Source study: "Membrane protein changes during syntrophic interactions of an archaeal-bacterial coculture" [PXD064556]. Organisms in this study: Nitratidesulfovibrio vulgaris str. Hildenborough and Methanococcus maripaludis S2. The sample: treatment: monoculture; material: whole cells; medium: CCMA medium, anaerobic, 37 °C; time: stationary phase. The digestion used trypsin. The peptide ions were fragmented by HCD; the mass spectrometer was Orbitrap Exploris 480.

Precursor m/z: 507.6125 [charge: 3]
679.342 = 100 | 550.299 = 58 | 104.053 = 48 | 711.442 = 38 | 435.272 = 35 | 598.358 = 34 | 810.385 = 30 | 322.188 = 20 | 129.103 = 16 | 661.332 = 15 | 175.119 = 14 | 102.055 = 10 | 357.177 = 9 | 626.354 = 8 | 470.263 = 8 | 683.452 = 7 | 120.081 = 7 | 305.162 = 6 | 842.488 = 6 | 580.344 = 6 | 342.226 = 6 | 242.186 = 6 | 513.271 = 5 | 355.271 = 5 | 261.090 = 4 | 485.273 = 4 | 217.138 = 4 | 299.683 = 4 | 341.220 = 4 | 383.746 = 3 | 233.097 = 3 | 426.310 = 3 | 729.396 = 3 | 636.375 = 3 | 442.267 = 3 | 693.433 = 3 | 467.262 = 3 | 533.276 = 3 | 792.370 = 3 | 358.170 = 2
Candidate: LKLAGDLMEDLFR
Assignment confidence: 98%
Elemental formula: C68H113N17O20S; Calculated mass: 1519.8069 Da; Mass error: +5.8 ppm; Intensity explained: 86%; Bonds covered: 10 of 12; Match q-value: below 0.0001; Species: Methanococcus maripaludis; Precursor neutral mass: 1519.816 Da; Residues the ladder does not order: L1-K2, G5-D6
Fragment annotation:
175.119 y_1
322.188 y_2
435.272 y_3
550.299 y_4
679.342 y_5
810.385 y_6
242.186 b_2
355.271 b_3
426.310 b_4
598.358 b_6
299.683 b_6++
711.442 b_7
842.488 b_8
305.162 y_2-NH3
533.276 y_4-NH3
661.332 y_5-H2O
792.370 y_6-H2O
580.344 b_6-H2O
693.433 b_7-H2O
233.097 int. ME-CO
261.090 int. ME
357.177 int. LAGD
102.055 E immonium
104.053 M immonium
120.081 F immonium